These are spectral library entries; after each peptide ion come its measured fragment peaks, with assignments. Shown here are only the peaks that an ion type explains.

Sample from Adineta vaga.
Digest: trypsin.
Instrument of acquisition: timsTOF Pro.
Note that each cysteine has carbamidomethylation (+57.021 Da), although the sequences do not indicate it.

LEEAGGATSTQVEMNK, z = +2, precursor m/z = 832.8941
243.13[430] = b2;
258.11[91] = int(EAG);
261.16[114] = y2;
330.13[97] = int(EEA);
372.18[594] = b3;
392.20[330] = y3;
415.22[78] = a4;
443.22[430] = b4;
472.24[136] = a5;
482.23[82] = b5-H2O;
500.24[290] = b5;
521.24[978] = y4;
529.26[98] = a6;
557.26[249] = b6;
583.28[101] = y11^2+;
600.30[268] = a7;
610.28[167] = b7-H2O;
620.31[591] = y5;
628.30[657] = b7;
647.31[203] = y13^2+;
702.83[99] = y14-H2O^2+;
703.33[195] = y14-NH3^2+;
711.33[189] = b8-H2O;
711.83[460] = y14^2+;
712.33[478] = y14^2+ isotope;
729.34[296] = b8;
731.34[82] = y6-NH3;
748.37[467] = y6;
776.35[85] = y15^2+;
798.36[94] = b9-H2O;
816.37[161] = b9;
823.89[660] = parent-H2O^2+;
849.41[481] = y7;
917.42[80] = b10;
936.44[879] = y8;
1037.50[999] = y9;
1045.48[182] = b11;
1108.53[441] = y10;
1127.54[94] = b12-NH3;
1144.55[98] = b12;
1145.55[115] = b12 isotope;
1165.55[456] = y11;
1222.57[834] = y12;
1273.59[86] = b13;
1293.61[313] = y13;
1422.65[187] = y14
Confidence in the match: secure

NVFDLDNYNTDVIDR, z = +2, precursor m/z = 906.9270
361.19[293] = b3;
403.23[627] = y3;
476.22[637] = b4;
617.33[272] = y5;
704.32[370] = b6;
718.37[312] = y6;
800.37[604] = y13^2+;
818.36[224] = b7;
832.42[999] = y7;
898.41[274] = parent-NH3^2+;
981.43[261] = b8;
995.48[554] = y8;
1109.52[542] = y9;
1224.55[671] = y10
Confidence in the match: secure

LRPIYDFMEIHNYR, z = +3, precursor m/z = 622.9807
253.17[84] = b2-NH3;
295.15[98] = y4^2+;
351.69[120] = y5^2+;
379.71[42] = b6^2+;
416.21[77] = y6^2+;
452.23[336] = y3;
453.25[67] = b7^2+;
480.33[147] = b4;
481.73[85] = y7^2+;
489.23[80] = int(PIYD);
555.27[92] = y8^2+;
572.26[107] = y4-NH3;
583.29[67] = b9^2+;
589.29[999] = y4;
616.98[45] = parent-H2O^3+;
617.31[170] = parent-NH3^3+;
643.40[89] = b5;
702.37[627] = y5;
758.42[902] = b6;
799.38[73] = y12^2+;
813.40[121] = y6-H2O;
831.41[597] = y6;
905.49[276] = b7;
962.45[183] = y7;
1008.53[82] = a8;
1036.53[179] = b8;
1137.58[41] = a9;
1165.58[113] = b9
Confidence in the match: secure

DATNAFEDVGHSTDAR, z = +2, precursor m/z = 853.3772
246.16[372] = y2;
384.15[205] = b4-H2O;
473.20[728] = b5;
549.26[540] = y5;
603.25[194] = b6-NH3;
617.28[173] = y11^2+;
620.27[222] = b6;
652.80[163] = y12^2+;
686.32[516] = y6;
709.82[293] = y13^2+;
743.34[999] = y7;
749.31[222] = b7;
760.34[395] = y14^2+;
795.86[207] = y15^2+;
796.37[230] = y15^2+ isotope;
842.41[633] = y8;
844.37[445] = parent-H2O^2+;
844.87[768] = parent-NH3^2+;
864.34[231] = b8;
957.44[495] = y9;
1086.48[516] = y10;
1157.49[133] = b11;
1233.55[445] = y11
Confidence in the match: secure

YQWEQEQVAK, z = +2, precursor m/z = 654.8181
275.10[103] = b2-NH3;
292.13[395] = b2;
298.12[55] = int(WE-H2O);
316.13[93] = int(WE);
317.22[60] = y3;
369.14[48] = int(EQE-H2O);
387.15[51] = int(EQE);
427.26[55] = y4-H2O;
444.19[56] = int(QWE);
445.28[102] = y4;
478.21[55] = b3;
500.74[59] = y8-NH3^2+;
564.28[226] = y9-H2O^2+;
573.28[64] = y9^2+;
574.32[207] = y5;
589.24[47] = b4-H2O;
646.30[72] = parent-NH3^2+;
685.36[121] = y6-NH3;
702.38[306] = y6;
735.32[45] = b5;
813.41[123] = y7-H2O;
831.42[470] = y7;
1000.49[74] = y8-NH3;
1017.50[999] = y8;
1128.53[159] = y9-NH3;
1145.56[47] = y9;
1146.56[51] = y9 isotope
Confidence in the match: secure